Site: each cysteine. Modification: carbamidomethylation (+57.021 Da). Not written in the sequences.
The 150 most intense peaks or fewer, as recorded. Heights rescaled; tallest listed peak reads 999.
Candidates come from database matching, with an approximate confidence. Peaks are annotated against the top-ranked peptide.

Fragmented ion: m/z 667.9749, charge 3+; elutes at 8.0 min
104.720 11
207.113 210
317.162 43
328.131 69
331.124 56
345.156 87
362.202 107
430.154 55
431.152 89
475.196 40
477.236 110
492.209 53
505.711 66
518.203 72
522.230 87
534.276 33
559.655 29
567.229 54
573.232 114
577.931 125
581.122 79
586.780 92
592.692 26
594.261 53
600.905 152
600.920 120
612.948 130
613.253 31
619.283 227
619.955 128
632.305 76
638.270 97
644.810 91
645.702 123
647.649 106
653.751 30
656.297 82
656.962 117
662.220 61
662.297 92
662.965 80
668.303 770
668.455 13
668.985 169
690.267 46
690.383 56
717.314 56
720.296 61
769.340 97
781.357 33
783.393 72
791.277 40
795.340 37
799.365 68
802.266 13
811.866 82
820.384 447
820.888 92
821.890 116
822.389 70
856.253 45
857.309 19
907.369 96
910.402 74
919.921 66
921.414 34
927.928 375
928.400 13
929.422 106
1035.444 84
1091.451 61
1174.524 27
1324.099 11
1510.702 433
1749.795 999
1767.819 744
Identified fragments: 799.365 -> y7; 928.400 -> y8; 1510.702 -> y13; 1767.819 -> y15; 927.928 -> y16^2; 492.209 -> b4; 781.357 -> y7-H2O; 910.402 -> y8-H2O; 1749.795 -> y15-H2O; 345.156 -> b3-H2O; 690.267 -> b6-H2O; 811.866 -> b14-NH3^2; 207.113 -> a2; 662.297 -> parent-NH3^3
Top hit: FSQEESRPIEDSPHTDK, probability 90%
PTMs: none | Monoisotopic mass: 2000.9076 Da | Mass error: -2.3 ppm | Explained intensity: 37% | Cleavages seen: 5 of 16 | Species: Saccharomyces cerevisiae | Measured neutral mass: 2000.903 Da

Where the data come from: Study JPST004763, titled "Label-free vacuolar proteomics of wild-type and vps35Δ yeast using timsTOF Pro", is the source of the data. Sample organism: Saccharomyces cerevisiae. Vacuoles were isolated from wild-type and vps35 deletion Saccharomyces cerevisiae grown to stationary phase and analysed by label-free proteomics. The aim was to identify retromer cargoes that accumulate in vacuoles when the retromer subunit Vps35 is missing. Experimental condition: strain: BY4741; material: isolated vacuoles; genotype: vps35 deletion; time: stationary phase. Digested with trypsin. The instrument used was timsTOF Pro.